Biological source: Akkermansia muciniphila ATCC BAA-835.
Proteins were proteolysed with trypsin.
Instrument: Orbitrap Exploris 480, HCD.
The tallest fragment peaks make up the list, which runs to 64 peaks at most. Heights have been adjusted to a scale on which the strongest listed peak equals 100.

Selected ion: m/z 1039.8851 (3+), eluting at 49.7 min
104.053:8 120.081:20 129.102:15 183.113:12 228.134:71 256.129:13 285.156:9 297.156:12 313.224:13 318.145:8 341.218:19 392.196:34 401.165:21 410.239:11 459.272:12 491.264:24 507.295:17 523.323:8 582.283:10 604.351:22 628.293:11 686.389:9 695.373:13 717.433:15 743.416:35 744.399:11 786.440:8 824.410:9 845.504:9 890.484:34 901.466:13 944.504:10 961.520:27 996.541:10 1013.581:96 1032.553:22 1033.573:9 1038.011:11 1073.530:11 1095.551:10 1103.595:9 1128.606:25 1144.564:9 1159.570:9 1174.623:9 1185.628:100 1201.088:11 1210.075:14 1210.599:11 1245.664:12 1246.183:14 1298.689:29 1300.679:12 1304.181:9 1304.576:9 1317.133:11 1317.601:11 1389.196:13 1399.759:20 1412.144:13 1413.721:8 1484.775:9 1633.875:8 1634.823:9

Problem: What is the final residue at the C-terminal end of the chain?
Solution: Lysine, symbol K.

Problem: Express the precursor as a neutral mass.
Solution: The neutral mass is 3116.633 Da, from (m/z − 1.00728) × 3.

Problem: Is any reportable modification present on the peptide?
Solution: No, there is none to report.

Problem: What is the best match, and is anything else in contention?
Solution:
1. GAVIGDDPVFSKNIASFTIGDPAQLLVNMK (prob. 99%)

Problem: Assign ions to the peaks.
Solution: 104.053 imm. M, 120.081 imm. F, 129.102 y(1)-H2O, 228.134 b(3), 297.156 int(PAQ), 313.224 a(4), 341.218 b(4), 392.196 y(3), 401.165 int(IGDD), 410.239 int(PAQL), 491.264 y(4), 507.295 y(9)²⁺, 523.323 int(PAQLL), 604.351 y(5), 628.293 b(7), 717.433 y(6), 824.410 b(9), 845.504 y(7), 901.466 b(18)-H2O²⁺, 996.541 y(9)-NH3, 1013.581 y(9), 1128.606 y(10), 1185.628 y(11), 1201.088 b(24)²⁺, 1245.664 y(23)²⁺, 1389.196 y(26)²⁺, 1399.759 y(13), 1413.721 b(14), 1484.775 b(15), 1633.875 y(15)
Likely co-fragmented peptide: ATTMPLVFQSRDWTHGVYVGATMGSEMTAAAFGNIGQVR (4+), giving 686.389 y(6), 743.416 y(7), 890.484 y(8), 961.520 y(9), 1032.553 y(10), 1103.595 y(11)